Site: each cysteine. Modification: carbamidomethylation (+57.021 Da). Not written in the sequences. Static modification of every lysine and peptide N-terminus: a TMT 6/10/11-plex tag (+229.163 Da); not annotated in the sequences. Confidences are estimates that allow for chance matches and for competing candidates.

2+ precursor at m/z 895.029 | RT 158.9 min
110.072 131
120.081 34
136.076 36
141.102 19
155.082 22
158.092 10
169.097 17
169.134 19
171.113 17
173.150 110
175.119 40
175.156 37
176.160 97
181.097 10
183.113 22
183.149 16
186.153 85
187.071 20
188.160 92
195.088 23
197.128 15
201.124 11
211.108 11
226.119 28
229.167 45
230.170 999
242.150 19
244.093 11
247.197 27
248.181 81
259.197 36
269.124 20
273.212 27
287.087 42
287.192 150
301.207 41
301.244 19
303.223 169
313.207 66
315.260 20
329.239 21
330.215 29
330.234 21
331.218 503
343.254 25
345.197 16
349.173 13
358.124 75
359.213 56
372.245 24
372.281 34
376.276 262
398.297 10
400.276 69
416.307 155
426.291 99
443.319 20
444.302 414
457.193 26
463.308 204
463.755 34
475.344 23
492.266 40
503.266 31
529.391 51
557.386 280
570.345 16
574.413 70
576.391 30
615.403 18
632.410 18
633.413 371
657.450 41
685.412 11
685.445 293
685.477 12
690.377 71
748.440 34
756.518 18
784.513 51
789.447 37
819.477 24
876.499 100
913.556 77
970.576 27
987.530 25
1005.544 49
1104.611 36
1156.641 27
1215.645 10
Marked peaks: 171.113 int GL | 183.113 int LS-H2O | 187.071 int EG | 201.124 int LS | 230.170 tag ion | 242.150 int LQ | 244.093 int GAD | 303.223 a1 | 331.218 b1 | 376.276 y1 | 416.307 a2 | 426.291 b2-H2O | 444.302 b2 | 463.308 y2 | 529.391 a3 | 557.386 b3 | 576.391 y3 | 615.403 y4-H2O | 633.413 y4 | 657.450 a4 | 685.445 b4 | 748.440 y5 | 756.518 a5 | 784.513 b5 | 819.477 y6 | 876.499 y7 | 913.556 b6 | 970.576 b7 | 987.530 y8-H2O | 1005.544 y8 | 1104.611 y9 | 1156.641 b9 | 1215.645 y10-NH3
Candidates, best first: {"TILQVEGADGLSK": "99%"}
Modifications: only the fixed ones
Formula: C73[13C]8H139N17[15N]2O25
Intensity explained: 67%
Bond coverage: 12 of 12
Precursor neutral mass: 1788.043 Da
Order taken from the database: none

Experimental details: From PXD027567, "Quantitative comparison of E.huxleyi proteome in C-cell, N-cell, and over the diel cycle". The biological source of the sample is Emiliania huxleyi. Enzymatic digestion was performed using trypsin. Mass spectrometer Q Exactive HF, fragmentation HCD.